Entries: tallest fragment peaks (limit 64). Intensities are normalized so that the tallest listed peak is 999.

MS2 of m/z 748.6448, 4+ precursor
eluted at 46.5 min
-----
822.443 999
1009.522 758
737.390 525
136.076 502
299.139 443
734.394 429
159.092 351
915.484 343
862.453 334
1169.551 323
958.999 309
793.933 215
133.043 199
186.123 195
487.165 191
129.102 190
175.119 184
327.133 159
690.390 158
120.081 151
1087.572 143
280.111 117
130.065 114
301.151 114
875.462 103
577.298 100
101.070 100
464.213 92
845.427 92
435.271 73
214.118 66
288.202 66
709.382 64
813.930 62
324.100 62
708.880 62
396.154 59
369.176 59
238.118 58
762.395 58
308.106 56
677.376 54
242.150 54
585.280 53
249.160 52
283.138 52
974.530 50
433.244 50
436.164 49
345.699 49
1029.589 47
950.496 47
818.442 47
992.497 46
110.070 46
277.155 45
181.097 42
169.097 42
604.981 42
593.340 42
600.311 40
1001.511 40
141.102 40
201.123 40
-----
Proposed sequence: D[+57.0215]KYILQGVTSWGLGC[+57.0215]ARPNKPGVYVR
P(correct): 0.30
Alternatives: [+57.0215]-DKYILQGVTSWGLGC[+57.0215]ARPNKPGVYVR (0.25); DK[+57.0215]YILQGVTSWGLGC[+57.0215]ARPNKPGVYVR (0.15); something else (0.30)
Precursor neutral mass: 2990.550 Da
Peak assignments (first sequence): 175.119 -> y1 +R, 593.340 -> y5, 1029.589 -> y9, 708.880 -> y12²⁺ +C[+57.0215]AR, 737.390 -> y13²⁺ +G, 793.933 -> y14²⁺ +L, 822.443 -> y15²⁺ +G, 915.484 -> y16²⁺ +W, 958.999 -> y17²⁺ +S, 1009.522 -> y18²⁺ +T, 1087.572 -> y20²⁺ +GV, 301.151 -> b2 +D[+57.0215]K, 464.213 -> b3 +Y, 577.298 -> b4 +I, 818.442 -> b6 +LQ, 875.462 -> b7 +G, 974.530 -> b8 +V, 813.930 -> y15-NH3²⁺, 283.138 -> b2-H2O, 201.123 -> internal-VT, 242.150 -> internal-LQ, 249.160 -> internal-YI-CO, 277.155 -> internal-YI, 101.070 -> immonium Q, 133.043 -> immonium C(cam), 136.076 -> immonium Y, 159.092 -> immonium W, 709.382 -> y12²⁺+i

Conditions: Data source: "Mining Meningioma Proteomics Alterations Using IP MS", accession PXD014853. The sample was sourced from Homo sapiens. Interaction partners of Annexin A2 (ANXA2) were sought in meningioma brain tumor tissue by immunoprecipitation with an ANXA2-specific antibody followed by LC-MS/MS. This belongs to a larger proteomics study of meningioma grades versus non-tumor controls. Tumor tissue lysate precleared on Protein G beads, immunoprecipitated with antibody-conjugated beads against ANXA2, complex separated by SDS-PAGE, trypsin digested; LC-MS/MS on Q Exactive Orbitrap, analyzed in Proteome Discoverer. Experimental condition: material: brain tumor tissue lysate; treatment: immunoprecipitation with anti-ANXA2 antibody; extract: ANXA2 immunoprecipitate, SDS-PAGE separated. Digestion enzyme: trypsin. Spectra from Q Exactive, fragmentation method HCD.